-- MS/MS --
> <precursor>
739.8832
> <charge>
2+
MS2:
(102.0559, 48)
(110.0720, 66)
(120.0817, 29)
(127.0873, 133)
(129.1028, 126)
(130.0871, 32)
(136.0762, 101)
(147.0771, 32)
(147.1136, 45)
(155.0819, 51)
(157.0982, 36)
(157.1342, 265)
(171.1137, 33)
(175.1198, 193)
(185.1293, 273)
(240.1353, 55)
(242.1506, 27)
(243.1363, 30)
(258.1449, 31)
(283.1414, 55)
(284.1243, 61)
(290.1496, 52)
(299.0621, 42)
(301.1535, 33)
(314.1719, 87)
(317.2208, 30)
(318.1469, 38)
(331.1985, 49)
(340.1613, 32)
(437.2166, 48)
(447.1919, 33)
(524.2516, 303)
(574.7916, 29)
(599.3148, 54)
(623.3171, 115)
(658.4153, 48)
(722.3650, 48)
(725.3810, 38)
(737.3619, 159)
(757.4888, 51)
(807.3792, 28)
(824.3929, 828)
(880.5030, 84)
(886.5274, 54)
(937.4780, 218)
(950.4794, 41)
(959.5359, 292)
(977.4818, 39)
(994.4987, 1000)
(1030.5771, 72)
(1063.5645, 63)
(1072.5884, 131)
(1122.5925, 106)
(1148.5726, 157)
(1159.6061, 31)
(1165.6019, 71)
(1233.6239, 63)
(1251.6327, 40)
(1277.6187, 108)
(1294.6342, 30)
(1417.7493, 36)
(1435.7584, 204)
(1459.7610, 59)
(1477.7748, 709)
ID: ALEK(carb)GISNVSFDR (prob. 90%)
PTMs: carbamylation on K4 | Molecular formula: C63H103N19O22 | Matched intensity: 58% | Bond coverage: 11 of 12 | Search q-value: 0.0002 | Protein: Large ribosomal subunit protein uL18 (rplR, A0A232FY28) | Position in protein: 82-94 | Protein's organism: Enterobacter cloacae | Neutral mass: 1477.752 Da
Annotation: imm E at 102.06 | imm F at 120.08 | a2 at 157.13 | int GI at 171.11 | y1 at 175.12 | b2 at 185.13 | int GIS-H2O at 240.14 | int LE at 243.14 | int GIS at 258.14 | int EK(carb)-H2O at 283.14 | y2 at 290.15 | int EK(carb) at 301.15 | b3 at 314.17 | y3 at 437.22 | y4 at 524.25 | y10-NH3^2+ at 574.79 | y5 at 623.32 | b7-NH3 at 725.38 | y6 at 737.36 | y7 at 824.39 | y8 at 937.48 | y9-NH3 at 977.48 | y9 at 994.50 | y10-NH3 at 1148.57 | y10 at 1165.60 | y11-NH3 at 1277.62 | y11 at 1294.63

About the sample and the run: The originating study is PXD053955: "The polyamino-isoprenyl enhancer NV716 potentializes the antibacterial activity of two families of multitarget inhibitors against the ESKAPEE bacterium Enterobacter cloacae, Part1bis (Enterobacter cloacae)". Sample origin: Enterobacter cloacae. Sample details: strain: ATCC 23355; material: cell lysate; extract: streptavidin enrichment of click-labelled proteins. The protease here was trypsin. Measured on Q Exactive Plus. The software merged each recognised isotope cluster into one peak at charge 1.